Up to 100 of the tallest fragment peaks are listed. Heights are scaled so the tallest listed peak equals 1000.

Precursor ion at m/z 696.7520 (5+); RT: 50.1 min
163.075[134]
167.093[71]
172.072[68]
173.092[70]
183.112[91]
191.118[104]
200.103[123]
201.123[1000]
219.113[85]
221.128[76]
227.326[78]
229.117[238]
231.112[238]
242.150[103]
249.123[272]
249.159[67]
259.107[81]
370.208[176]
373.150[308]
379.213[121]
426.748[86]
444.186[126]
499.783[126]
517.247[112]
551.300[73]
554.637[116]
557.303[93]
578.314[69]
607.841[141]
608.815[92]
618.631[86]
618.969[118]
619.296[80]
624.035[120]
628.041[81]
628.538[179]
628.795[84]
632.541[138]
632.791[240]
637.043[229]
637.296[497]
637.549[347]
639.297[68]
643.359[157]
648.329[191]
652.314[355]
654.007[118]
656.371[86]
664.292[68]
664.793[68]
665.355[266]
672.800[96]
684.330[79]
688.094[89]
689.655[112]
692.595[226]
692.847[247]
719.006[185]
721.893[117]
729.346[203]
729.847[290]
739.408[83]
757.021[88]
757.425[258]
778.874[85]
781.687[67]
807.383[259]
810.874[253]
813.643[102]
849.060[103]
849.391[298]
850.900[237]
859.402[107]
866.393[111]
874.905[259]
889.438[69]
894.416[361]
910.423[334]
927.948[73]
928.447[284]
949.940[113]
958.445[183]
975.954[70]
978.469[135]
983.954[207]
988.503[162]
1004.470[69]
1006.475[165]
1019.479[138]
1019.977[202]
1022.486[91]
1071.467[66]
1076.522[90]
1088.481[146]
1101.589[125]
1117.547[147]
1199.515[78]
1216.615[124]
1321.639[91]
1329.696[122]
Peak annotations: 684.330: y5, 928.447: y7 +PF, 1088.481: y8 +C[+57.0215], 672.800: y10(2+) +QQ, 729.346: y11(2+) +L, 810.874: y12(2+) +Y, 874.905: y13(2+) +Q, 910.423: y14(2+) +A, 983.954: y15(2+) +F, 1019.479: y16(2+) +A, 229.117: b2 +DL, 1004.470: b9, 1117.547: b10 +L, 1216.615: b11 +V, 608.815: b11(2+), 1329.696: b12 +L, 665.355: b12(2+), 721.893: b13(2+) +I, 757.425: b14(2+) +A, 1071.467: y8-17, 1199.515: y9-17, 664.292: y10-17(2+), 866.393: y13-17(2+), 201.123: a2, 370.208: int(LQQ), 664.793: y10-17(2+) 13C, 729.847: y11(2+) 13C, 1019.977: y16(2+) 13C
Peptide: DLGEENFKALVLIAFAQYLQQC[+57.0215]PFEDH[+57.0215]VK - 45% or DLGEENFKALVLIAFAQYLQQC[+57.0215]PFE[+57.0215]DHVK - 15% or DLGEENFKALVLIAFAQYLQQC[+57.0215]PFED[+57.0215]HVK - 10% or DLGEENFKALVLIAFAQYLQQC[+57.0215]PFEDHVK[+57.0215] - 5%
Positional isomers that this scan does not fully resolve.
Precursor neutral mass: 3478.724 Da

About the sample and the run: The sample: material: plasma. The proteins underwent trypsin digestion. Dissociation method: HCD.